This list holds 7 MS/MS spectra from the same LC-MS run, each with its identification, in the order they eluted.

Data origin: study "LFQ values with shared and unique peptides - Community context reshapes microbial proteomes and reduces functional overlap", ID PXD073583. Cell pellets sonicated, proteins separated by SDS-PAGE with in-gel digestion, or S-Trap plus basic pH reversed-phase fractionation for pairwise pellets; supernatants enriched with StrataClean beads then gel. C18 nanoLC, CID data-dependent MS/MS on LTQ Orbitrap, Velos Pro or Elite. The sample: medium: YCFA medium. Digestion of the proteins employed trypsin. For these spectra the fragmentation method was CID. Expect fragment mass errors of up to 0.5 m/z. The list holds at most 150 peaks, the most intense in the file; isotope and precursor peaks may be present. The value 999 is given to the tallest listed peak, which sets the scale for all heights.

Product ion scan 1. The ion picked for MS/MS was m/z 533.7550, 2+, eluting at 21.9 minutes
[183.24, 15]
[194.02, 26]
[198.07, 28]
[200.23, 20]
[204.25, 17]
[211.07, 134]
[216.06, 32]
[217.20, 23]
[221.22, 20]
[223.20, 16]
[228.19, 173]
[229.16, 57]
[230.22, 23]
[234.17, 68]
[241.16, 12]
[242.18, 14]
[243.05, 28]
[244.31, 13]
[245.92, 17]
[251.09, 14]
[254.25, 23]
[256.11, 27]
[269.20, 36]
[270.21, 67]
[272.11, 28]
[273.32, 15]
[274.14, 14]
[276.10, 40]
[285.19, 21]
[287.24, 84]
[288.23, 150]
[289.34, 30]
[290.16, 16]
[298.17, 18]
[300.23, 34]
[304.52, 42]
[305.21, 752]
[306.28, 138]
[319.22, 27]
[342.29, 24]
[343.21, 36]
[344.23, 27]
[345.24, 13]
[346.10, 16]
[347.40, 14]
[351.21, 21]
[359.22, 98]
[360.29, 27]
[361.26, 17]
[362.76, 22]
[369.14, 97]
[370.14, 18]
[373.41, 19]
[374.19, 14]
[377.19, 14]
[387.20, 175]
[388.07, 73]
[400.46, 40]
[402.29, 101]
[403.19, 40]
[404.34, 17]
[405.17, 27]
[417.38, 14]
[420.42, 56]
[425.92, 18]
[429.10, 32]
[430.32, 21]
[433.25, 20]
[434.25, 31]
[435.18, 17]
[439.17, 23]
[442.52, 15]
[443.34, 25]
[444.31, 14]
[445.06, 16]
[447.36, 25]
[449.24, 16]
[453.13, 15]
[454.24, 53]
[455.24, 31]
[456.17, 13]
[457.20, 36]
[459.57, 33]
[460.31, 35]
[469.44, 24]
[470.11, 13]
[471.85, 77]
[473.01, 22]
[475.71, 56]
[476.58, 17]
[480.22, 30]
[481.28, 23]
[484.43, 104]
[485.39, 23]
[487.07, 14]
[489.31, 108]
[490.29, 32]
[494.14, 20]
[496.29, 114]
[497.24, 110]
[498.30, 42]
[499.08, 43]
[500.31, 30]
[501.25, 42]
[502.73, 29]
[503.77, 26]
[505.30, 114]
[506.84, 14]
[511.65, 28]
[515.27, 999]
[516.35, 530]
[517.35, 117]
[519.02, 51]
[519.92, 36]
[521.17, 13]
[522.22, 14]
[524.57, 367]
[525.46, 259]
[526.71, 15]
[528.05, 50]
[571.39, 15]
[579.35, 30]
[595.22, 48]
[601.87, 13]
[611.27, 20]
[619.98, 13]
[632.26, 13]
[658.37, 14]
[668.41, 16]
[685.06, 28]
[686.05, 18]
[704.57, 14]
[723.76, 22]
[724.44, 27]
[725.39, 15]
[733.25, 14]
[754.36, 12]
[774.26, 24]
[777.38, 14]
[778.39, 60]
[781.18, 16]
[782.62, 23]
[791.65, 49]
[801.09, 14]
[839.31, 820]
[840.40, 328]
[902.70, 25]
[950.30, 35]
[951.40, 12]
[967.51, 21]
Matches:
- VQDEVGYEK (0.99)
Peak labels: {"211.07": "b(2)-NH3", "228.19": "b(2)", "276.10": "y(2)", "343.21": "b(3)", "439.17": "y(3)", "454.24": "b(4)-H2O", "484.43": "y(8)²⁺", "496.29": "y(4)", "524.57": "parent-H2O²⁺", "595.22": "y(5)", "611.27": "b(6)-NH3", "724.44": "y(6)", "725.39": "y(6) M+1", "839.31": "y(7)", "840.40": "y(7) M+1", "967.51": "y(8)"}

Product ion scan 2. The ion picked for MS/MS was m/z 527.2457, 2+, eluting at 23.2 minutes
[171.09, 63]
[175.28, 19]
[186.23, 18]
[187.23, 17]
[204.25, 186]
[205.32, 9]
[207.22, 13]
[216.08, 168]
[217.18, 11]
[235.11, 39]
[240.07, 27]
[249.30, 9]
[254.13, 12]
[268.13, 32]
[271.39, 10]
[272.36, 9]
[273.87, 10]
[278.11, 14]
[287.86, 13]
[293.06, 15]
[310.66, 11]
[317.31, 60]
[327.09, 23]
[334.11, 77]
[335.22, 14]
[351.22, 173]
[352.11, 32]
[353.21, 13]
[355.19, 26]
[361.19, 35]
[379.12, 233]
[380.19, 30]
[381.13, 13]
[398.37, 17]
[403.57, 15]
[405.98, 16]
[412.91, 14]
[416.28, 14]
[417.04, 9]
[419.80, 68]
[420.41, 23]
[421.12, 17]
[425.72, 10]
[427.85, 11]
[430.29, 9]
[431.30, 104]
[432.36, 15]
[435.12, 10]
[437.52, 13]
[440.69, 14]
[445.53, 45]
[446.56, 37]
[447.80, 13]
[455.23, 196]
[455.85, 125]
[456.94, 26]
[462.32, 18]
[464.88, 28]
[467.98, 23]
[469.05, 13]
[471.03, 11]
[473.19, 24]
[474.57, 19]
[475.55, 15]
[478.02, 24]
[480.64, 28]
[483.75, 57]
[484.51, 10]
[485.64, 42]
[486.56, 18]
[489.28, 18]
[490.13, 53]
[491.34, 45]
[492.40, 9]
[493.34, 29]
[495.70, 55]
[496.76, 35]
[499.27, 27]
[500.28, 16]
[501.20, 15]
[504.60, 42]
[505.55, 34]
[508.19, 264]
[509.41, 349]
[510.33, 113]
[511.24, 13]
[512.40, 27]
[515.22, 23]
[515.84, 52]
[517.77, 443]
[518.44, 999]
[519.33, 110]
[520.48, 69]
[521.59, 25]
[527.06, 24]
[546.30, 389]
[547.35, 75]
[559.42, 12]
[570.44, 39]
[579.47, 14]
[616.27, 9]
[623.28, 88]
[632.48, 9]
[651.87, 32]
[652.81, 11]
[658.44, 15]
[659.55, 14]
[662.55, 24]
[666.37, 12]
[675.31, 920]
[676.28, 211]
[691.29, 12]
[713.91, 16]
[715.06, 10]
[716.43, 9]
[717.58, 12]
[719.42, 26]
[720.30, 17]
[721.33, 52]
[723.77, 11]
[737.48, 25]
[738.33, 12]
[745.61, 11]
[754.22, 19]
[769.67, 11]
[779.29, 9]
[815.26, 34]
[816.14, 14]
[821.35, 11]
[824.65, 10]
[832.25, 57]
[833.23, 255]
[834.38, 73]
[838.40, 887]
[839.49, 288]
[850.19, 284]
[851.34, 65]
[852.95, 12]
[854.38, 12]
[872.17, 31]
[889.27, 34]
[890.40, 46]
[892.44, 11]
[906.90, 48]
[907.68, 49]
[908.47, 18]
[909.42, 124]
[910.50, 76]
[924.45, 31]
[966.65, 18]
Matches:
- SGAYEDNIGK (0.99)
Peak labels: {"204.25": "y(2)", "216.08": "b(3)", "317.31": "y(3)", "351.22": "a(4)", "361.19": "b(4)-H2O", "379.12": "b(4)", "380.19": "b(4) M+1", "431.30": "y(4)", "432.36": "y(4) M+1", "455.23": "y(8)²⁺", "490.13": "b(5)-H2O", "508.19": "b(5)", "518.44": "parent-H2O²⁺", "546.30": "y(5)", "547.35": "y(5) M+1", "623.28": "b(6)", "675.31": "y(6)", "676.28": "y(6) M+1", "832.25": "b(8)-H2O", "833.23": "b(8)-NH3", "834.38": "b(8)-NH3 M+1", "838.40": "y(7)", "839.49": "y(7) M+1", "889.27": "b(9)-H2O", "890.40": "b(9)-NH3", "909.42": "y(8)", "910.50": "y(8) M+1"}

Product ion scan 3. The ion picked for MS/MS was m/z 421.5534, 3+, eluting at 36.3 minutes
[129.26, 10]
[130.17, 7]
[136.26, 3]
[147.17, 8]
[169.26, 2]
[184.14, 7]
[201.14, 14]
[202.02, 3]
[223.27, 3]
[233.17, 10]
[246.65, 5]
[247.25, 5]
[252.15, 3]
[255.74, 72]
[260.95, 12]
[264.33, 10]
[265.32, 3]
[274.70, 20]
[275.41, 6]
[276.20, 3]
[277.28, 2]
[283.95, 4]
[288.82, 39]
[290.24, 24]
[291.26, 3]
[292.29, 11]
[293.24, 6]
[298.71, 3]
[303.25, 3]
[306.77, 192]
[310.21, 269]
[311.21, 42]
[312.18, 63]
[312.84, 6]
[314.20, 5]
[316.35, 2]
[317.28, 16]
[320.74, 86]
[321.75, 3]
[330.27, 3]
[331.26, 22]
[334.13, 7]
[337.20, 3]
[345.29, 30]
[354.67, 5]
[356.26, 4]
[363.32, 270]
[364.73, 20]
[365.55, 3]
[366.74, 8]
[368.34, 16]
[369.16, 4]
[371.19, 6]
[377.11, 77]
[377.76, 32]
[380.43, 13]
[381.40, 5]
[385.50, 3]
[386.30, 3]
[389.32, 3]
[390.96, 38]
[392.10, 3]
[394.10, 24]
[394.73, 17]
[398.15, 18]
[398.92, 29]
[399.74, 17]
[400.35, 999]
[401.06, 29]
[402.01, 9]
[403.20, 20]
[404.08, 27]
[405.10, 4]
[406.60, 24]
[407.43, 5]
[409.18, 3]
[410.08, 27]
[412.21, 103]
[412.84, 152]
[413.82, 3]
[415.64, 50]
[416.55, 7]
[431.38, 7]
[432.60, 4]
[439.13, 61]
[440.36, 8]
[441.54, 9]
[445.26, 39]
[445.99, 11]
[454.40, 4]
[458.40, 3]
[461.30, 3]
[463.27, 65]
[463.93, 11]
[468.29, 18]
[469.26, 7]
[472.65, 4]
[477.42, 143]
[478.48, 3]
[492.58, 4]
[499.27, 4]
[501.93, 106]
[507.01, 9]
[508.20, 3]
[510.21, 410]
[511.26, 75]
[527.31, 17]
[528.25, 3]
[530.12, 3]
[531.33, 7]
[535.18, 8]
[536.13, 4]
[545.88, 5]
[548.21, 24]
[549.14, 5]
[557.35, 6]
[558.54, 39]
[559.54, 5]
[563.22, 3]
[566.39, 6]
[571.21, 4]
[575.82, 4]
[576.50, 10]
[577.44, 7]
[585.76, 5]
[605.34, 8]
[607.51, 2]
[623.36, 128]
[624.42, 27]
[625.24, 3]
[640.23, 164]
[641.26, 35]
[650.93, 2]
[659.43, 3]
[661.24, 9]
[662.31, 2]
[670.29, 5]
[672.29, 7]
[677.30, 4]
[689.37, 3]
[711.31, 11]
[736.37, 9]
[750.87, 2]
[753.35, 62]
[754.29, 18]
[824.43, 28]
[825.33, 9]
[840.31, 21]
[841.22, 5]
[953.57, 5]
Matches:
- M[Oxidation]IHEIIAEYK (0.99)
Peak labels: {"255.74": "y(4)²⁺", "310.21": "y(2)", "320.74": "b(5)²⁺", "377.11": "b(6)²⁺", "412.84": "b(7)²⁺", "439.13": "y(3)", "477.42": "b(8)²⁺", "501.93": "y(8)²⁺", "510.21": "y(4)", "511.26": "y(4) M+1", "623.36": "y(5)", "624.42": "y(5) M+1", "640.23": "b(5)", "641.26": "b(5) M+1", "753.35": "b(6)", "754.29": "b(6) M+1", "824.43": "b(7)", "825.33": "b(7) M+1"}

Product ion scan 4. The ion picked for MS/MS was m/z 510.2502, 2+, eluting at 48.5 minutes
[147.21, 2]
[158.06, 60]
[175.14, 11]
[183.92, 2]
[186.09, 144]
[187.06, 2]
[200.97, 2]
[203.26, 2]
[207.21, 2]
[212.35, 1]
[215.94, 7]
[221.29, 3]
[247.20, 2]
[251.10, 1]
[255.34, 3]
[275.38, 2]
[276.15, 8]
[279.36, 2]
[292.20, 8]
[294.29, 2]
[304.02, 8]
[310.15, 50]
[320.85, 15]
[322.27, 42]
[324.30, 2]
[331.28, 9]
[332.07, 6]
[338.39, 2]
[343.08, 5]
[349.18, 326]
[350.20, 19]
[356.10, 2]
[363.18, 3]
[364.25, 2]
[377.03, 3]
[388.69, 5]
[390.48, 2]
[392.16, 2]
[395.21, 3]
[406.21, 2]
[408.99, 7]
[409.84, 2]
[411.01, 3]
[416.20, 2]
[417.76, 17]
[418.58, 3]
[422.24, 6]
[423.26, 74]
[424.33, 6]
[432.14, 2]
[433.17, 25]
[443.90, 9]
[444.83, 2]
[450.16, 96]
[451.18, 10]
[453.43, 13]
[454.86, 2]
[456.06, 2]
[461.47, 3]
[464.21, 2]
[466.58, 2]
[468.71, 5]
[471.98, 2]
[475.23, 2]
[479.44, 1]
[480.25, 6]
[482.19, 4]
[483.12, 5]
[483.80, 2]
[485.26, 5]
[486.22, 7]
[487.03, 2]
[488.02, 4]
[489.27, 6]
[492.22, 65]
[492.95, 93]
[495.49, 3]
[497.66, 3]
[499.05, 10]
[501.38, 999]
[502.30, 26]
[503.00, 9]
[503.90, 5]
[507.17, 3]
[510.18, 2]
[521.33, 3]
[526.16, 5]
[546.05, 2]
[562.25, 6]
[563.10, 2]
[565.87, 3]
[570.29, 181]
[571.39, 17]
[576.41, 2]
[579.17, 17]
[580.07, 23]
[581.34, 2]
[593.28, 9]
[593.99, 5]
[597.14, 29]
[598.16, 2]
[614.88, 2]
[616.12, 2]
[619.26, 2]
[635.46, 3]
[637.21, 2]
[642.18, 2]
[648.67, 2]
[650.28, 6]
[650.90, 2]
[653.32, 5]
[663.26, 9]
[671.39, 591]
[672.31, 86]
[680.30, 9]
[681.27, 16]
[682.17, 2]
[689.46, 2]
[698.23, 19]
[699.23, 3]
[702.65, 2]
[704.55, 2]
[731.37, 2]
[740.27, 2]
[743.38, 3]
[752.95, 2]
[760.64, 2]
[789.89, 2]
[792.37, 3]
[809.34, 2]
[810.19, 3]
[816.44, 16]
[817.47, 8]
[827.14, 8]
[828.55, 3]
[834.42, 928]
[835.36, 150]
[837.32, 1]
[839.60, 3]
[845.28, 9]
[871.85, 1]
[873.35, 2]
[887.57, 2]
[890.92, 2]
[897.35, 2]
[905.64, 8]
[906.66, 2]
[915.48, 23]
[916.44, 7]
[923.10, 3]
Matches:
- NAYTFTFR (0.99)
Peak labels: {"186.09": "b(2)", "322.27": "y(2)", "349.18": "b(3)", "350.20": "b(3) M+1", "423.26": "y(3)", "424.33": "y(3) M+1", "433.17": "b(4)-NH3", "450.16": "b(4)", "451.18": "b(4) M+1", "501.38": "parent-H2O²⁺", "570.29": "y(4)", "571.39": "y(4) M+1", "597.14": "b(5)", "598.16": "b(5) M+1", "671.39": "y(5)", "672.31": "y(5) M+1", "834.42": "y(6)", "835.36": "y(6) M+1"}

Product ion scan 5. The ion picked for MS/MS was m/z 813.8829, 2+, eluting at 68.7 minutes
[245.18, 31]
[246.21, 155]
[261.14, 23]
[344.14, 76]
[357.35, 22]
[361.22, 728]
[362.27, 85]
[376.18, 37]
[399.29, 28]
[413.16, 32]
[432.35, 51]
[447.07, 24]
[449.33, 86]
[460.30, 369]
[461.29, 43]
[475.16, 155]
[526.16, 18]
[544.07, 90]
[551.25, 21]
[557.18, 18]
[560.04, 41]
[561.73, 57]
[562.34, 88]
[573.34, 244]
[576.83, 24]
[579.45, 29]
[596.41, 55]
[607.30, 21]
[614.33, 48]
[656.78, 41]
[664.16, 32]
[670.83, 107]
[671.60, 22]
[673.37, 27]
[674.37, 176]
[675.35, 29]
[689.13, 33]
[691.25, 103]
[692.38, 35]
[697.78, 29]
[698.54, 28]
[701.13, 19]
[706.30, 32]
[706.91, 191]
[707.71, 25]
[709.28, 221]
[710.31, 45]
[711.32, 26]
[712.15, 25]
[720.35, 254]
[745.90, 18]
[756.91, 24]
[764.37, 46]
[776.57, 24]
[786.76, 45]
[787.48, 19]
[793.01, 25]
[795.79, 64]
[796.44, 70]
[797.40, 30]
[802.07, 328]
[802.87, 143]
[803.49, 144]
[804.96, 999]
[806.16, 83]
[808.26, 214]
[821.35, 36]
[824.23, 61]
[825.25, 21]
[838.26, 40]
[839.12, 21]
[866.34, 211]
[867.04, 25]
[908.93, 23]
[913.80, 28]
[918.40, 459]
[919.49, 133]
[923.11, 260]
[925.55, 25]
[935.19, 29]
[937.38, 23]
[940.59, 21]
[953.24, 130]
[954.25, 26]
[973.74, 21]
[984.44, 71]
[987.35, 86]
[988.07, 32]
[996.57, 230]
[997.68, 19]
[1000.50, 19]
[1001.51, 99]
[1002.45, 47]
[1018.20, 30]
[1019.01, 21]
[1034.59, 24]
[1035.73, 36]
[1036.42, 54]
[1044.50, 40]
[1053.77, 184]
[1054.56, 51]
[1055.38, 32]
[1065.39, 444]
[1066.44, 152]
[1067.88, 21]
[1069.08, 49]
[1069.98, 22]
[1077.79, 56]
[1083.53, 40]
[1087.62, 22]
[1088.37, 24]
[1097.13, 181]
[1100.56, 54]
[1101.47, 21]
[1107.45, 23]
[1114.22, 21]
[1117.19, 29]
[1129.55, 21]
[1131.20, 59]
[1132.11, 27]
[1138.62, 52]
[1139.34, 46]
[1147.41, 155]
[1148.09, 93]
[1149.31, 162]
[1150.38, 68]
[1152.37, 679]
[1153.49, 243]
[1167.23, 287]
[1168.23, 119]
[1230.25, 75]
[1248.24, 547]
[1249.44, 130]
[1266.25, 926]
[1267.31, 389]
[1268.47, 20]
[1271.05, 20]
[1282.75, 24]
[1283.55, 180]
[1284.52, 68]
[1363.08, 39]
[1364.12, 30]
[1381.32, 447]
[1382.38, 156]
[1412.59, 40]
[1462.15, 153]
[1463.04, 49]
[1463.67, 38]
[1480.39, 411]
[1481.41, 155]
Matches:
- VDEMSFDETLVDVK (0.99)
Peak labels: {"246.21": "y(2)", "361.22": "y(3)", "362.27": "y(3) M+1", "447.07": "a(4)", "460.30": "y(4)", "461.29": "y(4) M+1", "475.16": "b(4)", "544.07": "b(5)-H2O", "562.34": "b(5)", "573.34": "y(5)", "674.37": "y(6)", "675.35": "y(6) M+1", "691.25": "b(6)-H2O", "692.38": "b(6)-H2O M+1", "706.91": "y(12)²⁺", "709.28": "b(6)", "710.31": "b(6) M+1", "803.49": "y(7)", "804.96": "parent-H2O²⁺", "824.23": "b(7)", "825.25": "b(7) M+1", "918.40": "y(8)", "919.49": "y(8) M+1", "935.19": "b(8)-H2O", "953.24": "b(8)", "954.25": "b(8) M+1", "1065.39": "y(9)", "1066.44": "y(9) M+1", "1149.31": "b(10)-H2O", "1150.38": "b(10)-H2O M+1", "1152.37": "y(10)", "1153.49": "y(10) M+1", "1167.23": "b(10)", "1168.23": "b(10) M+1", "1266.25": "b(11)", "1267.31": "b(11) M+1", "1283.55": "y(11)", "1284.52": "y(11) M+1", "1381.32": "b(12)", "1382.38": "b(12) M+1", "1412.59": "y(12)", "1480.39": "b(13)", "1481.41": "b(13) M+1"}

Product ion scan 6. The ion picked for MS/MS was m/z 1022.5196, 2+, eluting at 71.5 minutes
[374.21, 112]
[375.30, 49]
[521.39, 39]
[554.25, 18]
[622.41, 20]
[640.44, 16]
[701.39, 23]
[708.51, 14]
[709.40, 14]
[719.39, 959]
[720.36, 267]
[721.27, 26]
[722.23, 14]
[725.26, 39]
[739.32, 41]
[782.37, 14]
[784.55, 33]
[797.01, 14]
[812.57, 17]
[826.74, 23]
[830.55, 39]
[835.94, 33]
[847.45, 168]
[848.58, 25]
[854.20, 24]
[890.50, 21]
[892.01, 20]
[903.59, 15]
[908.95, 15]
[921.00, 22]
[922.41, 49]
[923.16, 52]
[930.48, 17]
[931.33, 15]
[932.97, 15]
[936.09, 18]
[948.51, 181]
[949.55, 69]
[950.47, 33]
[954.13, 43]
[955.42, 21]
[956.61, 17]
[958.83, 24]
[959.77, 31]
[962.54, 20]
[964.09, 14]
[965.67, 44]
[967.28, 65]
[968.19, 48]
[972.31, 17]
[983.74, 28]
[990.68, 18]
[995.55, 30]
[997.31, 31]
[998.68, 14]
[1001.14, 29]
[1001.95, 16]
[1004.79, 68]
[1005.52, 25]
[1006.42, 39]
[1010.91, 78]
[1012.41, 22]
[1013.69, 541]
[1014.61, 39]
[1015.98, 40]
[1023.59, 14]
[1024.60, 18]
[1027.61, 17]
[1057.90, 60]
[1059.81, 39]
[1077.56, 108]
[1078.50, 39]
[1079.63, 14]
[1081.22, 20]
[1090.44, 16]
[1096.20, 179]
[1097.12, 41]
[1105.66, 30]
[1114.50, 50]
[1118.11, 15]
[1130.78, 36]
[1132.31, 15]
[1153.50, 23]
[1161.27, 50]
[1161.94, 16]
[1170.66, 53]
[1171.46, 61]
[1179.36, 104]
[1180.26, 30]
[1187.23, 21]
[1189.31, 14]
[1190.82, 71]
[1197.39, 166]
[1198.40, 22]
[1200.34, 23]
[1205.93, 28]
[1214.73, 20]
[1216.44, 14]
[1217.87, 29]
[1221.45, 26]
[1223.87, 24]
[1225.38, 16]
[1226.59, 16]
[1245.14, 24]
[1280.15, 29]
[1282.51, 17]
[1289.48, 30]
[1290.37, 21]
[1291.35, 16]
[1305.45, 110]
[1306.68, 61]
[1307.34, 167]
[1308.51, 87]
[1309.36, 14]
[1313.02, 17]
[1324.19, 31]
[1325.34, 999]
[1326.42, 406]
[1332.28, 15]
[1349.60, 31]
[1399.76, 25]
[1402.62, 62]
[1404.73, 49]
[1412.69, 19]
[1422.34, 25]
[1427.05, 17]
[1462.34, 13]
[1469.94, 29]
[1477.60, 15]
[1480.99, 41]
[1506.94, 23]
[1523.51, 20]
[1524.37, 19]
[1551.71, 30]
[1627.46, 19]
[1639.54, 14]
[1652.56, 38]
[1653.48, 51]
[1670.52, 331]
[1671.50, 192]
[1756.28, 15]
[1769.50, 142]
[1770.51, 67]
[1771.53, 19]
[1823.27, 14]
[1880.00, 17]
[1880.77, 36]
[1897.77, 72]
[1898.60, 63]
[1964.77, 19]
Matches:
- ISYEFVDLETQPTFVQK (0.99)
Peak labels: {"374.21": "y(3)", "719.39": "y(6)", "720.36": "y(6) M+1", "739.32": "b(6)", "847.45": "y(7)", "848.58": "y(7) M+1", "854.20": "b(7)", "922.41": "y(15)²⁺", "948.51": "y(8)", "949.55": "y(8) M+1", "967.28": "b(8)", "968.19": "b(8) M+1", "1013.69": "parent-H2O²⁺", "1077.56": "y(9)", "1096.20": "b(9)", "1097.12": "b(9) M+1", "1179.36": "b(10)-H2O", "1180.26": "b(10)-H2O M+1", "1197.39": "b(10)", "1198.40": "b(10) M+1", "1305.45": "y(11)", "1307.34": "b(11)-H2O", "1325.34": "b(11)", "1326.42": "b(11) M+1", "1551.71": "y(13)", "1652.56": "b(14)-H2O", "1670.52": "b(14)", "1671.50": "b(14) M+1", "1769.50": "b(15)", "1770.51": "b(15) M+1", "1880.77": "b(16)-NH3", "1897.77": "b(16)", "1898.60": "b(16) M+1"}

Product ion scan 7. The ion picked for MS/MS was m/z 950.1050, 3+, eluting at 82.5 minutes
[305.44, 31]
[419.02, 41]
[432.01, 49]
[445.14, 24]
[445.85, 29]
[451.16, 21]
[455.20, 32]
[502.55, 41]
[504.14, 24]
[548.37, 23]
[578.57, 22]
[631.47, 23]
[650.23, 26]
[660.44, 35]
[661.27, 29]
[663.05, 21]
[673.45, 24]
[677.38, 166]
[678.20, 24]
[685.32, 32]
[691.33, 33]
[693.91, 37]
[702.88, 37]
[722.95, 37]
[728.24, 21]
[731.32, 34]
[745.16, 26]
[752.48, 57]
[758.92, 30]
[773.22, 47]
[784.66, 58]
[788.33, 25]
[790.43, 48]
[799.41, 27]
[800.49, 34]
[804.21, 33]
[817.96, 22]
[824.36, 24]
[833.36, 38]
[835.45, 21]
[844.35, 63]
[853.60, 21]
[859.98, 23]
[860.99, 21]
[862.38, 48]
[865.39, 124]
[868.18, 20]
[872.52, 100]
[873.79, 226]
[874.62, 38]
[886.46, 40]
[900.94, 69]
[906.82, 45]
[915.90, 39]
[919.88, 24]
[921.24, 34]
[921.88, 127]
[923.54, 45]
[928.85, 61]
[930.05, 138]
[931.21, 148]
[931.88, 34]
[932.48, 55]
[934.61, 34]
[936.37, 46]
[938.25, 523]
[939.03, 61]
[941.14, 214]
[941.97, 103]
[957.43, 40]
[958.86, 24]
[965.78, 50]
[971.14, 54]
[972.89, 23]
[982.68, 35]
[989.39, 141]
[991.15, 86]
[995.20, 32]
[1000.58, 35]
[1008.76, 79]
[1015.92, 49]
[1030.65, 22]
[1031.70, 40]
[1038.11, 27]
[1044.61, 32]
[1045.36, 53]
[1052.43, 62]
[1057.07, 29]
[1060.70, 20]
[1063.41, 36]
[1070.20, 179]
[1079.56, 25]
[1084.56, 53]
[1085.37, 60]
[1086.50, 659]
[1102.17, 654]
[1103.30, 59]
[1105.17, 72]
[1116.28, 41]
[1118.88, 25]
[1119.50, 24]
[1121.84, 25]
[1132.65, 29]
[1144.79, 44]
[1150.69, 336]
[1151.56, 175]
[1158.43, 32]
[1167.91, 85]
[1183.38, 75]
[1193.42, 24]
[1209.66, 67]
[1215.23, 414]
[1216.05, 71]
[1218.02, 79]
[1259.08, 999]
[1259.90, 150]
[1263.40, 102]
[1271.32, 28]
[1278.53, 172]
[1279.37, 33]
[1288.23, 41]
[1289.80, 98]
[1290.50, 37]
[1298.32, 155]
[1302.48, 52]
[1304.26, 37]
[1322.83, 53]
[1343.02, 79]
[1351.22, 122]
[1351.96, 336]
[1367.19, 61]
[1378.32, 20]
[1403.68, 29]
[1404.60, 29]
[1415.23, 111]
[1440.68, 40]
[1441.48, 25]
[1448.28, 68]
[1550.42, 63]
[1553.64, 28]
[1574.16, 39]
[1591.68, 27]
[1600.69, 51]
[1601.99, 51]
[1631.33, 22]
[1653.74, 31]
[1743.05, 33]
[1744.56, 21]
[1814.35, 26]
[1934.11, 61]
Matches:
- DYFATFDELPVFNAIEDAIEESGQQ (0.90)
Peak labels: {"419.02": "y(4)", "677.38": "y(6)", "678.20": "y(6) M+1", "745.16": "b(6)", "872.52": "b(15)²⁺", "989.39": "b(8)", "1086.50": "b(19)²⁺", "1102.17": "b(9)", "1103.30": "b(9) M+1", "1150.69": "b(20)²⁺", "1215.23": "b(21)²⁺", "1259.08": "b(22)²⁺", "1278.53": "b(23)-H2O²⁺", "1298.32": "b(11)", "1351.96": "b(24)²⁺"}